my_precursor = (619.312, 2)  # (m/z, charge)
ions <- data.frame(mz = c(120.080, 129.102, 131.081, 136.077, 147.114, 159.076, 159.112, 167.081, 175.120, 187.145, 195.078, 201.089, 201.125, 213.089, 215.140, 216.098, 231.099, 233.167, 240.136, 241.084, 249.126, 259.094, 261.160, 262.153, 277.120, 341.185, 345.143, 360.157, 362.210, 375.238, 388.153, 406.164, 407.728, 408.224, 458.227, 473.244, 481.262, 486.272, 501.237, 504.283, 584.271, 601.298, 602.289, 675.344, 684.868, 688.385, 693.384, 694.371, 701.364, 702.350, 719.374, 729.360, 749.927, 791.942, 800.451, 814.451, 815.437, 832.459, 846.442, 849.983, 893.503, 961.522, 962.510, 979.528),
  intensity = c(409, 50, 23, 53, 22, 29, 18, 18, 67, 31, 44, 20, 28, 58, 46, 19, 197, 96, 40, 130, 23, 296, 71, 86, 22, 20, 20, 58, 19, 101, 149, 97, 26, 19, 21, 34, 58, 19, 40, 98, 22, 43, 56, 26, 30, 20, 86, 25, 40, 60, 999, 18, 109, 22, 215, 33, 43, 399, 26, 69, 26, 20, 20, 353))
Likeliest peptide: EEFLTNELSR, probability 0.99
Modifications: none
Elemental formula: C53H84N14O20
Calculated monoisotopic mass: 1236.5986 Da
Protein: Coiled-coil domain-containing protein 6 (CCDC6, Q16204)
Protein positions: 138-147
Precursor neutral mass: 1236.609 Da
Residues whose order the peaks leave open: T5-N6
Peak labels: 120.080 imm. F; 175.120 y1; 187.145 int. LT-CO; 201.125 int. LS; 215.140 int. LT; 216.098 int. TN; 231.099 a2; 233.167 int. FL-CO; 241.084 b2-H2O; 249.126 int. EF-CO; 259.094 b2; 261.160 int. FL; 262.153 y2; 277.120 int. EF; 345.143 int. TNE; 362.210 int. FLT; 375.238 y3; 388.153 b3-H2O; 406.164 b3; 407.728 y7-H2O 2+; 408.224 y7-NH3 2+; 458.227 int. LTNE; 481.262 y8-H2O 2+; 486.272 y4-H2O; 501.237 b4-H2O; 504.283 y4; 601.298 y5-NH3; 602.289 b5-H2O; 701.364 y6-H2O; 702.350 y6-NH3; 719.374 y6; 814.451 y7-H2O; 815.437 y7-NH3; 832.459 y7; 961.522 y8-H2O; 962.510 y8-NH3; 979.528 y8

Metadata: Source species: Homo sapiens. Tandem mass spectra were obtained by HCD.